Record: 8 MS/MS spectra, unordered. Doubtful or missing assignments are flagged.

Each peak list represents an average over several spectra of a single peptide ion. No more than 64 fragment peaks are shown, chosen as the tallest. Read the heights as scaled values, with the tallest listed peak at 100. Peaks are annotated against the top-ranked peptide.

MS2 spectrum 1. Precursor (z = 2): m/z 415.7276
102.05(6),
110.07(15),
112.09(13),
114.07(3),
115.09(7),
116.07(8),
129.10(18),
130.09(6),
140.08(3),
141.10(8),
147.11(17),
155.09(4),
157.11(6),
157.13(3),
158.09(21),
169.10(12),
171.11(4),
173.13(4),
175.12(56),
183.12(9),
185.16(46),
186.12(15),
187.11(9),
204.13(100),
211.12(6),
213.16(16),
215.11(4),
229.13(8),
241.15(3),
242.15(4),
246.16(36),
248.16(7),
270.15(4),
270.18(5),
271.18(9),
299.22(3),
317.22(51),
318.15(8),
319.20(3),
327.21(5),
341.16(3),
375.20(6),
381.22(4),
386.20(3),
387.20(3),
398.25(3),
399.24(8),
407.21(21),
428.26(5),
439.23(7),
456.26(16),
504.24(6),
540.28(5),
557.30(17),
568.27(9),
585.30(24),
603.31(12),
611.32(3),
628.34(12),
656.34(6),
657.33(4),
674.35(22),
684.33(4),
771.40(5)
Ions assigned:
imm. E	102.05
imm. R-NH3	112.09
y1-H2O	157.11
y1-NH3	158.09
y1	175.12
b2-NH3	211.12
y2-NH3	229.13
y2	246.16
a3	299.22
b3	327.21
y3	375.20
prec-NH3^2	407.21
a4	428.26
b4-NH3	439.23
b4	456.26
y4	504.24
a5	557.30
b5-NH3	568.27
b5	585.30
y5	603.31
a6	628.34
b6	656.34
y6-NH3	657.33
y6	674.35
Proposed peptide: RAVEEAR, very high
Chemical formula: C33H59N13O12

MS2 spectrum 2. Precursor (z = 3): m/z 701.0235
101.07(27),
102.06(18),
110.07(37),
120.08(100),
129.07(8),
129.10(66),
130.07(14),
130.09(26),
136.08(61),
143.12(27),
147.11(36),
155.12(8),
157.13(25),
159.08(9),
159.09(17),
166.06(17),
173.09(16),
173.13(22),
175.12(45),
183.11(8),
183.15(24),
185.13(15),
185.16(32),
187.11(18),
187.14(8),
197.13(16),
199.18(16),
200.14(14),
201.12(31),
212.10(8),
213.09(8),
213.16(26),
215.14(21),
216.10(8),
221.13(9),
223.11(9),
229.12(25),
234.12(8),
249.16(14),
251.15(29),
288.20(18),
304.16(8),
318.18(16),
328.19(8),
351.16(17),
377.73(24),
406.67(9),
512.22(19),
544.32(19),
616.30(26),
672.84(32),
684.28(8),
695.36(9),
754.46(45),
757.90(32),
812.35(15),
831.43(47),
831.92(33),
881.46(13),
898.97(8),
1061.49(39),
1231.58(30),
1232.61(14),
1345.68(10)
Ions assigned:
imm. Q	101.07
imm. E	102.06
imm. F	120.08
y1-H2O	129.10
y1-NH3	130.09
y1	147.11
a2	212.10
VFG internal	304.16
FGI internal	318.18
y10^2	616.30
y11^2	672.84
prec-NH3^3	695.36
y13^2	757.90
y14^2	831.43
y14^2 iso1	831.92
y8	1061.49
Proposed peptide: Q[-17.0265]QTVFGILGINEEEQREK, high
Chemical formula: C91H145N25O32

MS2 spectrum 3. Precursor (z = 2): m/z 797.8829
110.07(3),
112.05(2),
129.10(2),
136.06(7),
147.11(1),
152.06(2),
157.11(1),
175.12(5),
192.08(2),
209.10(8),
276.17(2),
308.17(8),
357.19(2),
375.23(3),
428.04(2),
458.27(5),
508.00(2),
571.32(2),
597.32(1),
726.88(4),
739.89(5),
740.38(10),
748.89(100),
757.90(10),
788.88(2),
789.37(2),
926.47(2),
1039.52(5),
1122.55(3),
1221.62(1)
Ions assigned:
y1-H2O	157.11
y1	175.12
y2	276.17
b3	357.19
y3	375.23
y4-H3PO4	458.27
b5	571.32
prec-H3PO4^2	748.89
prec-H2O^2	788.88
prec-NH3^2	789.37
y9-H3PO4	926.47
b10	1039.52
b11-H3PO4	1122.55
b12-H3PO4	1221.62
Proposed peptide: RAEITPANADT[+79.9663]VTR, high
Chemical formula: C62H108N21O26P

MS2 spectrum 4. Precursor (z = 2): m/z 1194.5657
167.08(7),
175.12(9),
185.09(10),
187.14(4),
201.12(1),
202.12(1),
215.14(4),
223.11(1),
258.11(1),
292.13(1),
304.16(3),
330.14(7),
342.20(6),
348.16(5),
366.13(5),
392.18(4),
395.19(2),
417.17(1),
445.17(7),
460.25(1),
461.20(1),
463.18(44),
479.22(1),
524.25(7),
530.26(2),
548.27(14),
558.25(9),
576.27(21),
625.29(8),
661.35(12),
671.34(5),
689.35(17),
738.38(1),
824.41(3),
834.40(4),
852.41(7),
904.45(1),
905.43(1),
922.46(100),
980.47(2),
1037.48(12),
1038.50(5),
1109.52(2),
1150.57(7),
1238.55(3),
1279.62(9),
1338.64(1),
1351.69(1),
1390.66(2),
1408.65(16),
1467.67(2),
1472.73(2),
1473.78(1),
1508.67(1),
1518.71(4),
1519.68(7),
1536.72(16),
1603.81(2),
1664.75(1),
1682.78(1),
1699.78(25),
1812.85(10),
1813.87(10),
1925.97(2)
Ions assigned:
b2-H2O	167.08
y1	175.12
b2	185.09
LT-CO internal	187.14
SL internal	201.12
LT internal	215.14
QE internal	258.11
YQ internal	292.13
y2	304.16
b3-H2O	330.14
DLL internal	342.20
b3	348.16
SYD internal	366.13
YDL internal	392.18
b4-H2O	445.17
b4	463.18
SYDL internal	479.22
y4	524.25
a5	548.27
b5-H2O	558.25
b5	576.27
y5	625.29
a6	661.35
b6-H2O	671.34
b6	689.35
y6	738.38
a7	824.41
b7-H2O	834.40
b7	852.41
y8-H2O	904.45
y8-NH3	905.43
y8	922.46
b8	980.47
y9	1037.48
y9 iso1	1038.50
y10	1150.57
b10	1238.55
y11	1279.62
y12-H2O	1390.66
y12	1408.65
y13-H2O	1518.71
y13-NH3	1519.68
y13	1536.72
y14	1699.78
y15	1812.85
y15 iso1	1813.87
Proposed peptide: PSYDLLYQEELDPSLTGYER, very high
Chemical formula: C107H158N24O38

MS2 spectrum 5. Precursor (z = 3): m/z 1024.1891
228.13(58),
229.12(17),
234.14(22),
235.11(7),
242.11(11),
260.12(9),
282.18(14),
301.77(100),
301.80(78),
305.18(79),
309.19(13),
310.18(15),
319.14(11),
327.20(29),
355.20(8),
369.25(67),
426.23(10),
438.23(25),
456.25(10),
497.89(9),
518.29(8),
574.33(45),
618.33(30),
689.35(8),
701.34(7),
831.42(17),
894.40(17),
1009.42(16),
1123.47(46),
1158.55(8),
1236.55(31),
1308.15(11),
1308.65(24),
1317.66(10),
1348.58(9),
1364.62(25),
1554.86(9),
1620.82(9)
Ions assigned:
b2	228.13
PAL internal	282.18
b3-H2O	309.19
b3-NH3	310.18
b3	327.20
b4-H2O	438.23
b4	456.25
y5	574.33
y6	689.35
y8	831.42
y26^2	1308.15
y26^2 iso1	1308.65
y13	1317.66
Proposed peptide: QVVEPGAPALHAIADHFGANMIAADGTLQR, high
Chemical formula: C134H212N40O41S

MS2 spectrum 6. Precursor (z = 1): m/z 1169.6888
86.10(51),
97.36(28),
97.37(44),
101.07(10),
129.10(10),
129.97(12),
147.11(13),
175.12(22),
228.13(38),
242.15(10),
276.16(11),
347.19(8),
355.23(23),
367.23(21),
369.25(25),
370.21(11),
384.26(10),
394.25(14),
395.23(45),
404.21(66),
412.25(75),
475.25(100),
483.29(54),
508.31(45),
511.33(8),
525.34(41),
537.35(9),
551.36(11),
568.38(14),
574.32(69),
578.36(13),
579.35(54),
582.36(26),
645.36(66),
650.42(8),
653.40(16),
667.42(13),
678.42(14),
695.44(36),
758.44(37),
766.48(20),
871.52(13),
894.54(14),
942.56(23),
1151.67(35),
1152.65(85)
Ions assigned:
imm. L/I	86.10
a1	101.07
y1-H2O	129.10
y1	147.11
b2	228.13
AVA internal	242.15
y2	276.16
y3	347.19
LAVA internal	355.23
AILA internal	369.25
a4	384.26
y4	404.21
b4	412.25
y5	475.25
b5	525.34
y6	574.32
b6-H2O	578.36
b6-NH3	579.35
y7	645.36
b7-NH3	678.42
b7	695.44
y8	758.44
b8	766.48
y9	871.52
b10	894.54
y10	942.56
prec-H2O	1151.67
prec-NH3	1152.65
Proposed peptide: QVAILAVAGAEK, very high
Chemical formula: C52H92N14O16

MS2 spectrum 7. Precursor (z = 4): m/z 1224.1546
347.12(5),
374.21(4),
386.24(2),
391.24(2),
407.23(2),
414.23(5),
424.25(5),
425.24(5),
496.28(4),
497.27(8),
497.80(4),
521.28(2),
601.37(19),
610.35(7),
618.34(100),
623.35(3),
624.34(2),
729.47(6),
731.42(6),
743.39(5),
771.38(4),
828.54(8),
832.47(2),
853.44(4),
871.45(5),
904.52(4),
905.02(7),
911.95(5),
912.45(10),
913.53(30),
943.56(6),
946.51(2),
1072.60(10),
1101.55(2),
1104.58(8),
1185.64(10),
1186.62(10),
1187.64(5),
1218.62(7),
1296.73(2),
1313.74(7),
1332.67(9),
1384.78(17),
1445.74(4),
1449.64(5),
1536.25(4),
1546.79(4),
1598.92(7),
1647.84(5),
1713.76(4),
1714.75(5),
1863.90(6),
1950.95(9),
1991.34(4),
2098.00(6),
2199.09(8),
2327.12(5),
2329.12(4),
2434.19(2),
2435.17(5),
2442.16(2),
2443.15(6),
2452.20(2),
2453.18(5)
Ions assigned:
y3-NH3	374.21
y3	391.24
TIAQ internal	414.23
y5	601.37
y6	729.47
y7	828.54
y16-H2O^2	904.52
y16-H2O^2 iso1	905.02
y16^2	913.53
y8	943.56
y9	1072.60
y11-NH3	1296.73
y11	1313.74
y12	1384.78
y14	1598.92
Proposed peptide: QN[+0.9840]ADLVVWVGPEM[+15.9949]EAFMQKPVSKLPGAKQVTIAQLEDVKPLLMK, very low; else QN[+0.9840]ADLVVWVGPEMEAFM[+15.9949]QKPVSKLPGAKQVTIAQLEDVKPLLMK, very low
The doubt is over which residue is modified.

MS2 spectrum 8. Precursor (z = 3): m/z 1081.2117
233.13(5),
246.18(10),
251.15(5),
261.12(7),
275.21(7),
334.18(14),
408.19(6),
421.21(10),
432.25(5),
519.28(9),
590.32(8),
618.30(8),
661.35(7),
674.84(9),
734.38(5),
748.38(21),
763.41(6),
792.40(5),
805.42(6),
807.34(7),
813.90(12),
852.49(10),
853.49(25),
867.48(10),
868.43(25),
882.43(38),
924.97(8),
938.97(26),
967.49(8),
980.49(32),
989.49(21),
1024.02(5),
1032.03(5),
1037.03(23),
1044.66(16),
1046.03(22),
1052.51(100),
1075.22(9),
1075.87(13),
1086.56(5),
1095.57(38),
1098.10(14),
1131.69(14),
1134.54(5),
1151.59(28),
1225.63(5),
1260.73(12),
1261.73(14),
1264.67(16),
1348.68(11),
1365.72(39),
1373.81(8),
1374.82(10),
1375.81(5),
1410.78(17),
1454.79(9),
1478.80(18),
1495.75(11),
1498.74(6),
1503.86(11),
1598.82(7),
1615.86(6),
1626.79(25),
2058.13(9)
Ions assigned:
PY-CO internal	233.13
y2	246.18
HL internal	251.15
PY internal	261.12
y4	432.25
y5	519.28
y6	590.32
b11^2	618.30
y7	661.35
b12^2	674.84
b13^2	748.38
y8	792.40
b14^2	813.90
b15^2	882.43
b16^2	938.97
b17^2	989.49
b18-H2O^2	1037.03
b18^2	1046.03
y10	1052.51
prec-H2O^3	1075.22
b19-H2O^2	1086.56
b19^2	1095.57
b10	1134.54
y11	1151.59
b21^2	1225.63
y12	1264.67
b12	1348.68
y13	1365.72
y14	1478.80
b13	1495.75
b27^2	1498.74
y15	1615.86
b14	1626.79
Proposed peptide: Q[-17.0265]MAVEIGREHTLFMHLTLVPYMAASGEVK, very high
Chemical formula: C145H229N37O41S3

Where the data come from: This sample is of Escherichia coli origin. Fragmentation by HCD.